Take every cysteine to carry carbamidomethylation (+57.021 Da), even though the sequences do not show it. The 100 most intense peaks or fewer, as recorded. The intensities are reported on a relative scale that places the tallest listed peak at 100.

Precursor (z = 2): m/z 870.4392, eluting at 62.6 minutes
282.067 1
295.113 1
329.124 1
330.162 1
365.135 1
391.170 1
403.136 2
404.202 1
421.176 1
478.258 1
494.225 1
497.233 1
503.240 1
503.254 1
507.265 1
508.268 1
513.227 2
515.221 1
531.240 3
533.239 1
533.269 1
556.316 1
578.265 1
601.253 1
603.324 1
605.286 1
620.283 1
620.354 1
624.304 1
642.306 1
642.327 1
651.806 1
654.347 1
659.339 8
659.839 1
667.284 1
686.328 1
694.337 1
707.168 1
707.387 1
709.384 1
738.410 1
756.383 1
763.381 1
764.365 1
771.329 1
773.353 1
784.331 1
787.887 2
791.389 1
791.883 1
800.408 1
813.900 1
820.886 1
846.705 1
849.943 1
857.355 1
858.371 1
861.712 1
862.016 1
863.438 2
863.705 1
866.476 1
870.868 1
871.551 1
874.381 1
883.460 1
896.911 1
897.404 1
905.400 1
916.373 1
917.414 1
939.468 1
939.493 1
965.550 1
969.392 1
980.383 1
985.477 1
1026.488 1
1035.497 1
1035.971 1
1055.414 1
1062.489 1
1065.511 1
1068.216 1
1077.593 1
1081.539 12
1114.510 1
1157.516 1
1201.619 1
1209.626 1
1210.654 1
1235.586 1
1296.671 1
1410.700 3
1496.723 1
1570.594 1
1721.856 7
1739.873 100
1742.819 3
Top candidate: ITDNSKPNYSIFNAR, 0.90
PTMs: none; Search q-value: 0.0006; Peptide ends: one end was not made by the enzyme; Order not shown by the fragments: N8-Y9, F12-R15
Interpreted peaks:
1739.873	parent
1081.539	y9
659.339	b6
1410.700	y12
531.240	b5
513.227	b5-H2O
1209.626	y10
642.306	b6-NH3
620.354	y5
813.900	y14²⁺
756.383	b7
603.324	y5-NH3
330.162	b3
507.265	y4
707.387	y6
763.381	y13²⁺
1296.671	y11

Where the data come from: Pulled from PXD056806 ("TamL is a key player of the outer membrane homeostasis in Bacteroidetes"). The analysed material came from Flavobacterium johnsoniae. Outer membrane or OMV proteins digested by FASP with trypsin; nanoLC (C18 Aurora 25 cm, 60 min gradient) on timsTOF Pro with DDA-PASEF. The sample: medium: CYE medium. Cleaved with trypsin. MS/MS acquired on timsTOF Pro.